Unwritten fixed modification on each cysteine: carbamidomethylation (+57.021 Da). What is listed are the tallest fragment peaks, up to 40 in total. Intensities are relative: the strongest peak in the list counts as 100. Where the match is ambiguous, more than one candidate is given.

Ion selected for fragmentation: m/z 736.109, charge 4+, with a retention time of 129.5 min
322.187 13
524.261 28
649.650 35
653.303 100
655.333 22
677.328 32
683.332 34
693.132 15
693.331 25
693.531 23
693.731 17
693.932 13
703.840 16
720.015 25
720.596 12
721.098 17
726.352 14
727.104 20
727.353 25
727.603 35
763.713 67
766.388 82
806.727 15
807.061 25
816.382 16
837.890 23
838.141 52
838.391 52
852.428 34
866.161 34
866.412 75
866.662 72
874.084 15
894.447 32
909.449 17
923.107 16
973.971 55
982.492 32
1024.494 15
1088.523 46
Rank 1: MQLAAESLQEADKWSTLSADIEETFK (possible, 60%)
What each peak is:
y4: 524.261
y5: 653.303
y6: 766.388
b20²⁺: 1088.523

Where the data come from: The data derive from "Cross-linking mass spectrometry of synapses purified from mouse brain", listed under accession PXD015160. Sample from Mus musculus. Conditions of this sample: material: hippocampal synaptosomes; treatment: DSSO cross-linking. Digest: trypsin. MS2 spectra: CID, acquired on LTQ Orbitrap.